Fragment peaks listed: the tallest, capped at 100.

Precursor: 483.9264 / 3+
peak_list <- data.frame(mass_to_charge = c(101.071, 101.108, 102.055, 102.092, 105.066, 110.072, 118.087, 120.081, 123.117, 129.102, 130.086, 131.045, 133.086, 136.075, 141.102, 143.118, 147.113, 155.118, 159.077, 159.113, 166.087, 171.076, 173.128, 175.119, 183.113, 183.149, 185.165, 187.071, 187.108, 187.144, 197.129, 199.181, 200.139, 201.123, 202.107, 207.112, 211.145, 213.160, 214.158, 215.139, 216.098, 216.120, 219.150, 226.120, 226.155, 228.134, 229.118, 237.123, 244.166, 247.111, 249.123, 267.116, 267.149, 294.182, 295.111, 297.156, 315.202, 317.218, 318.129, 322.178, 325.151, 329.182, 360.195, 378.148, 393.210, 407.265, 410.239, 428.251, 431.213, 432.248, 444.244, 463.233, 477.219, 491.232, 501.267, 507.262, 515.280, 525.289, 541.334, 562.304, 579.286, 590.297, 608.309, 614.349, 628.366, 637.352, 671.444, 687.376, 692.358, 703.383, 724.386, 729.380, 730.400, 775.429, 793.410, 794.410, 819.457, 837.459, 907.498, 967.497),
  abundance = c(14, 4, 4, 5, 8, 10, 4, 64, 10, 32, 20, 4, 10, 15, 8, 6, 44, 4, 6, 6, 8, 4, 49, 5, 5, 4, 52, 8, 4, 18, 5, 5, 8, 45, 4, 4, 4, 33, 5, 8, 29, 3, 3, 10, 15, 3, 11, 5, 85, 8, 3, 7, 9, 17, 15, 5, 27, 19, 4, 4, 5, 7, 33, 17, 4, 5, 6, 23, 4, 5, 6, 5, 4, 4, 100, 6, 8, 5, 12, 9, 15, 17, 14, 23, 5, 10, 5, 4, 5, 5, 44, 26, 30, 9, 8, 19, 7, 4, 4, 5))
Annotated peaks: 147.113: y1 +K | 244.166: y2 +P | 315.202: y3 +A | 444.244: y4 +E | 501.267: y5 +G | 614.349: y6 +I | 729.380: y7 +D | 213.160: b2 +IV | 360.195: b3 +M[+15.9949] | 507.262: b4 +F | 608.309: b5 +T | 129.102: y1-H2O | 130.086: y1-NH3 | 226.155: y2-H2O | 590.297: b5-H2O | 703.383: b6-H2O | 185.165: a2 | 159.077: internal GE-CO | 187.071: internal GE | 187.144: internal TI-CO | 197.129: internal TI-H2O | 201.123: internal ID-CO | 215.139: internal TI | 229.118: internal ID | 247.111: internal VM[+15.9949] | 249.123: internal FT | 267.116: internal M[+15.9949]F-CO | 295.111: internal M[+15.9949]F | 101.108: imm. K | 102.055: imm. E | 120.081: imm. F
Possible peptides:
  IVM[+15.9949]FTIDIGEAPK (99%)
Modified residues: oxidation on M3; Formula: C66H108N14O20S; Theoretical neutral mass: 1448.7585 Da; Backbone bonds with an ion: 11 of 12; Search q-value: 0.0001; Protein match: Transmembrane emp24 domain-containing protein 2 isoform X1 (tmed2, A0A8M9Q5S5); Protein's organism: Danio rerio; Neutral mass: 1448.757 Da; Order not fixed by the main ion series: I1-V2

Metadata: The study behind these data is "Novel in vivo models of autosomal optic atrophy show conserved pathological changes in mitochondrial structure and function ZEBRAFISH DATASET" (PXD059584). Organism: Danio rerio. Sample conditions: material: larval heads. Digested with trypsin. The instrument used was Q Exactive. The peak lists were processed by MaxQuant, which moves fragments of known charge to their 1+ m/z.